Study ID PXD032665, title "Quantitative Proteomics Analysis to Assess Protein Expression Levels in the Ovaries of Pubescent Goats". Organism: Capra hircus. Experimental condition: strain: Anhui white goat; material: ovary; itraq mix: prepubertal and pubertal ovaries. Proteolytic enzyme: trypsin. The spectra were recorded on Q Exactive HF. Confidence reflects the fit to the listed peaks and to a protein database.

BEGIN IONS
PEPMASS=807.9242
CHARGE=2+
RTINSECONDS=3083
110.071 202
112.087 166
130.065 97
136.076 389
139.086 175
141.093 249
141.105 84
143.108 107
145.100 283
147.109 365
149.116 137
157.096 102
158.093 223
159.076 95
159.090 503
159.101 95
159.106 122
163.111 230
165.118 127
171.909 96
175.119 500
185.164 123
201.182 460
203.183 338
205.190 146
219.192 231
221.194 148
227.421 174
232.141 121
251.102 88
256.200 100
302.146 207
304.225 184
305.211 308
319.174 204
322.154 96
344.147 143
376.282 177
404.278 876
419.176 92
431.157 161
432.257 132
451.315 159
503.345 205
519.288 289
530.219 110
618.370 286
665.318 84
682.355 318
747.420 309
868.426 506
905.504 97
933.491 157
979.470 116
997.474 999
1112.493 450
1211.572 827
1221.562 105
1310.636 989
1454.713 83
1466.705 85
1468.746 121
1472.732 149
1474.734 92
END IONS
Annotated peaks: immonium R-NH3 (112.087); immonium Y (136.076); y1-NH3 (158.093); immonium W (159.090); y1 (175.119); y2 (232.141); int YS (251.102); y3-NH3 (302.146); whole tag (305.211); y3 (319.174); int VDE (344.147); a1 (376.282); b1 (404.278); int DEW (431.157); y4 (432.257); b2 (503.345); y5 (519.288); b3 (618.370); y6-NH3 (665.318); y6 (682.355); b4 (747.420); y7 (868.426); a5 (905.504); b5 (933.491); y8-H2O (979.470); y8 (997.474); y9 (1112.493); y10 (1211.572)
Match: [iTRAQ8plex]-VVDEWYSLSGR
Estimated probability: 0.99
Mods: an iTRAQ 8-plex tag on the N-terminus
Calculated mass: 1613.8356 Da
Precursor mass error: -1.1 ppm
Intensity explained: 57%
Bond coverage: 10 of 10
Precursor neutral mass: 1613.834 Da
Order taken from the database: none